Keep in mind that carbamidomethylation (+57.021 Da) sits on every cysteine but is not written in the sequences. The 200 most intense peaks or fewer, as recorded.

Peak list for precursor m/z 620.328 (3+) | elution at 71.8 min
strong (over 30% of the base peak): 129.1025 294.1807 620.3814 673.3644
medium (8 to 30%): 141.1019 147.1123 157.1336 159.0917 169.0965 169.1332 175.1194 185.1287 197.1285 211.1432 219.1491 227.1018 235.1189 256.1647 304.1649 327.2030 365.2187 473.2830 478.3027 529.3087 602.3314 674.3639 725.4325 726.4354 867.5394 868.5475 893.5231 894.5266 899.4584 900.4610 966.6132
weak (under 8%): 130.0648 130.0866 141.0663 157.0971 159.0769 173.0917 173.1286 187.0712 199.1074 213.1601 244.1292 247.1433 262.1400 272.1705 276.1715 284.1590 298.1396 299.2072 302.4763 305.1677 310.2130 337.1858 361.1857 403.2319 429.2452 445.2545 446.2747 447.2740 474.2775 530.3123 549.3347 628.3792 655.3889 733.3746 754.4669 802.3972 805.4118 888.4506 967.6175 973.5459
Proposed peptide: GVFVLAATSNPEAEGLQR
Chance of being right: 0.99
Not ruled out: n/a
PTMs: none
Monoisotopic mass: 1857.9585 Da
Matched intensity: 29%
Residues whose order the peaks leave open: G1-V2, L5-N10, G15-Q17
Assignments:
175.1194: y1
473.2830: y4
602.3314: y5
673.3644: y6
337.1858: y6++
802.3972: y7
899.4584: y8
157.0971: b2
304.1649: b3
403.2319: b4
129.1025: a2
276.1715: a3
244.1292: internal AAT
256.1647: internal LAA
298.1396: internal PEA
305.1677: b3 iso1
674.3639: y6 iso1
900.4610: y8 iso1
Apparently also in the isolation window: VLPHPLPLVPAPVSAVPR (3+, m/z 620.38): b2 213.1601, y2 272.1705, b3 310.2130, b4 447.2740, y5 529.3087, y6 628.3792, y7 725.4325, b8 867.5394, y9 893.5231, b9 966.6132

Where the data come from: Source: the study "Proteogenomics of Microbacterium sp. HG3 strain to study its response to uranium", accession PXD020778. Sampled organism(s): Microbacterium sp. Recorded for this sample: strain: HG3. The digesting enzyme was trypsin. The measurements were made on Q Exactive HF.